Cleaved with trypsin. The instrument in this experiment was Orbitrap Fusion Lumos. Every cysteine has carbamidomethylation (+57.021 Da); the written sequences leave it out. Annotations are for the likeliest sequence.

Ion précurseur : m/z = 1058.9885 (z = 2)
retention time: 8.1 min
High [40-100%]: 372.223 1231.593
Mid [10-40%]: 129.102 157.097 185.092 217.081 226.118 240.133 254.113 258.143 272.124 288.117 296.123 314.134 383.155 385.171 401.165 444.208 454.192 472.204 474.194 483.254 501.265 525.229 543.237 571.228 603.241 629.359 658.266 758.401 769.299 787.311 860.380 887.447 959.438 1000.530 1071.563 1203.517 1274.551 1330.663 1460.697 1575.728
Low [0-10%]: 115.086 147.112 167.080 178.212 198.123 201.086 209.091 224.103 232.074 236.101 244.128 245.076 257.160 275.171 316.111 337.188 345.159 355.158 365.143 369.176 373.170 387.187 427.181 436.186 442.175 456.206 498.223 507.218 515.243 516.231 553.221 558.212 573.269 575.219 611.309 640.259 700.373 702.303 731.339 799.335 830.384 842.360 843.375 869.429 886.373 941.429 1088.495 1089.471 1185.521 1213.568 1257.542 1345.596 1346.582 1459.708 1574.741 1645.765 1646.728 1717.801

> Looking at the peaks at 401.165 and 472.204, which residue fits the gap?
The spacing comes out at 71.039. That corresponds to alanine (A), residue mass 71.037.

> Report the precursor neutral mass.
2115.962 Da, where the mass equals 2 times (m/z − 1.00728).

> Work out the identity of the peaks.
372.223 y3
1231.593 y10
185.092 b2
157.097 a2
226.118 int(PQ)
401.165 b4
383.155 b4-18
483.254 y4-18
472.204 b5
254.113 b3-18
385.171 int(PSEA)
758.401 y6
629.359 y5
658.266 b7
887.447 y7
1330.663 y11
1071.563 y9
314.134 int(PSE)
454.192 b5-18
501.265 y4
272.124 b3
525.229 b6-18
1000.530 y8
787.311 b8
296.123 int(PSE-18)
258.143 y2-17
288.117 int(SEA)
543.237 b6
129.102 y1-18
444.208 a5
217.081 int(SE)
769.299 b8-18
373.170 a4
456.206 int(PSEAA)
369.176 int(EEK-18)
345.159 int(CAL)
232.074 int(CA)
275.171 y2
1574.741 y13
198.123 int(PQ-28)
355.158 int(EPQ)
516.231 int(EEKE)
1459.708 y12
1645.765 y14
387.187 int(EEK)
167.080 b2-18
257.160 y2-18
316.111 int(ADE)
886.373 b9
515.243 a6
244.128 a3
245.076 int(DE)
640.259 b7-18
869.429 y7-18
147.112 y1
201.086 int(EA)

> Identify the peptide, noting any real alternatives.
SPSEAADEVCALEEKEPQK
Reliability: 99%

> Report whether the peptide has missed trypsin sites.
1 found, after K15.